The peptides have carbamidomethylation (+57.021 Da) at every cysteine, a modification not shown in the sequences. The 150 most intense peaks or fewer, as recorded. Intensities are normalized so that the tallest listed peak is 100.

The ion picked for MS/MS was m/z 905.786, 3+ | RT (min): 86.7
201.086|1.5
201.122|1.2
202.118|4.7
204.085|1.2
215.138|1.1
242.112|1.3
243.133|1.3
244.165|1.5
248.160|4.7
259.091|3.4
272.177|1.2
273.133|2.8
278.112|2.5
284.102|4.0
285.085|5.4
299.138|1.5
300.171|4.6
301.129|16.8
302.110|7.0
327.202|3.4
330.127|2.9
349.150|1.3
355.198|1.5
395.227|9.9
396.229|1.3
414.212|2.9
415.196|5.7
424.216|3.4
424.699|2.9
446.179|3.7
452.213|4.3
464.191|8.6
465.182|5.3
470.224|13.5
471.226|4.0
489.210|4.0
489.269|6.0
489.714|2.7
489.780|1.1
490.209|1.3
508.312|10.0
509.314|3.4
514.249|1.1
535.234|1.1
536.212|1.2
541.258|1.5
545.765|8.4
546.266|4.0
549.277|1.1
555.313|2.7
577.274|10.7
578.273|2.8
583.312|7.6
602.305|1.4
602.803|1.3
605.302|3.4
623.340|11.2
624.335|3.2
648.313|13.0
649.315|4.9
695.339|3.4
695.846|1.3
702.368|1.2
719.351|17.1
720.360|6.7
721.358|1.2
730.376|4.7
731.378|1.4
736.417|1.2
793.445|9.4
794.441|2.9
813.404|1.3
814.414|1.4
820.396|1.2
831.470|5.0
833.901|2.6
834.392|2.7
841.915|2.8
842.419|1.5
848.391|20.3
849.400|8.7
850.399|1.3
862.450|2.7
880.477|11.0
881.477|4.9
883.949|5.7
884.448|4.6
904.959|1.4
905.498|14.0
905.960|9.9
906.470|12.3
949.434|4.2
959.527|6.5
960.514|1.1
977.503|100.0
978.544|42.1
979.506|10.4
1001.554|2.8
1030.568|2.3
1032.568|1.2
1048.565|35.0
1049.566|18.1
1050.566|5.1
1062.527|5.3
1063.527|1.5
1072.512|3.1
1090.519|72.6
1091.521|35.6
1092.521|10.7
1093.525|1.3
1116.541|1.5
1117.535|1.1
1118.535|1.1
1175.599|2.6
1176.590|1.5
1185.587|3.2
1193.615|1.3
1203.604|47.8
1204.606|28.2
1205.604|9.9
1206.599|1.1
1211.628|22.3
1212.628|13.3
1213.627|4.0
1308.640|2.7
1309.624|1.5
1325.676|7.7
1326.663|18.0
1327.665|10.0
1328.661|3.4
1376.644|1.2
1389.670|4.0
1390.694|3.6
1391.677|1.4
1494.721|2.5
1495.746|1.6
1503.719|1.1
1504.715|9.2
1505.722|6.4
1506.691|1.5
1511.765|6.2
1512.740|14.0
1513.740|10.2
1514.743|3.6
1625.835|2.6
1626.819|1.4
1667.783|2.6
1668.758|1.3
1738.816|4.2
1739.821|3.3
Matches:
1) HYYIAAEEIIWN(+0.98)YAPSGIDIFTK: 99%
Modifications: deamidation on N12; Calculated mass: 2714.3268 Da; Bonds covered: 19 of 22; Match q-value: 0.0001; Source protein: Ceruloplasmin (CP, P00450); Taxon: Homo sapiens; Measured neutral mass: 2714.336 Da; Order not fixed by the main ion series: H1-Y2, E8-I9, T22-K23
Fragment matches:
  201.086 internal AE
  215.138 internal EI-28
  242.112 internal PSG
  243.133 internal EI
  248.160 y2
  259.091 internal EE
  272.177 internal IW-28
  273.133 a2
  300.171 internal IW
  301.129 b2
  330.127 internal AEE
  355.198 internal PSGI
  395.227 y3
  396.229 y3 13C
  415.196 internal IWN(+0.98)
  424.699 b7^2
  446.179 b3-18
  464.191 b3
  470.224 internal PSGID
  471.226 internal PSGID 13C
  489.269 y9^2
  508.312 y4
  509.314 y4 13C
  536.212 internal WN(+0.98)YA
  545.765 b9^2
  546.266 b9^2 13C
  577.274 b4
  578.273 b4 13C
  583.312 internal PSGIDI
  602.305 b10^2
  602.803 b10^2 13C
  623.340 y5
  648.313 b5
  649.315 b5 13C
  695.339 b11^2
  695.846 b11^2 13C
  719.351 b6
  720.360 b6 13C
  721.358 b6 13C2
  736.417 y6
  793.445 y7
  794.441 y7 13C
  813.404 y14^2
  820.396 a7
  834.392 b13^2
  848.391 b7
  849.400 b7 13C
  850.399 b7 13C2
  880.477 y8
  881.477 y8 13C
  959.527 y9-18
  960.514 y9-17
  1030.568 y10-18
  1048.565 y10
  1049.566 y10 13C
  1050.566 y10 13C2
  1062.527 a9
  1063.527 a9 13C
  1072.512 b9-18
  1090.519 b9
  1091.521 b9 13C
  1092.521 b9 13C2
  1093.525 b9 13C3
  1185.587 b10-18
  1193.615 y11-18
  1203.604 b10
  1204.606 b10 13C
  1205.604 b10 13C2
  1206.599 b10 13C3
  1211.628 y11
  1212.628 y11 13C
  1213.627 y11 13C2
  1308.640 y12-18
  1309.624 y12-17
  1326.663 y12
  1327.665 y12 13C
  1328.661 y12 13C2
  1389.670 b11
  1494.721 y13-18
  1504.715 b12
  1505.722 b12 13C
  1512.740 y13
  1513.740 y13 13C
  1514.743 y13 13C2
  1625.835 y14
  1667.783 b13
  1738.816 b14
  1739.821 b14 13C

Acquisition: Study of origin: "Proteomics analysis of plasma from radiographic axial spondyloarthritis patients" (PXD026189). The sample originates from Homo sapiens. Conditions of this sample: material: depleted plasma; treatment: adalimumab; clinical group: axial spondyloarthritis, responder. The digesting enzyme was trypsin. These spectra were measured on Q Exactive HF.